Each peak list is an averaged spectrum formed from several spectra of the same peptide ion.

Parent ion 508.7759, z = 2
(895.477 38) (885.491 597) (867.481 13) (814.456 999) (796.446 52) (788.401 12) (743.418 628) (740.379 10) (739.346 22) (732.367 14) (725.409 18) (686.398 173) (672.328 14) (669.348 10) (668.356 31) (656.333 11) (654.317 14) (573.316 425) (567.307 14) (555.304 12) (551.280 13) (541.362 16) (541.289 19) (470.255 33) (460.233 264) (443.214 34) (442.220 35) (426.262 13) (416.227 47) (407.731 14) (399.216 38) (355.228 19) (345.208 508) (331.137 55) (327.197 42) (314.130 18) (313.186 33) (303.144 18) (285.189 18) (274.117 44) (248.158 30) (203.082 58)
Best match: MAAGIIDPTK [99%]
Elemental formula: C44H77N11O14S
Intensity explained: 92%
Bond coverage: 8 of 9
Order taken from the database: T9-K10
Annotation:
m/z 203.082: b2
m/z 248.158: y2
m/z 274.117: b3
m/z 303.144: a4
m/z 313.186: AAGI internal
m/z 314.130: DPT internal
m/z 327.197: y3-H2O
m/z 331.137: b4
m/z 345.208: y3
m/z 355.228: AGII internal
m/z 399.216: y8-NH3^2
m/z 407.731: y8^2
m/z 442.220: y4-H2O
m/z 460.233: y4
m/z 555.304: y5-H2O
m/z 573.316: y5
m/z 654.317: b7-H2O
m/z 672.328: b7
m/z 686.398: y6
m/z 725.409: y7-H2O
m/z 743.418: y7
m/z 796.446: y8-H2O
m/z 814.456: y8
m/z 867.481: y9-H2O
m/z 885.491: y9

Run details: Organism: Zea mays. The fragmentation method was CID.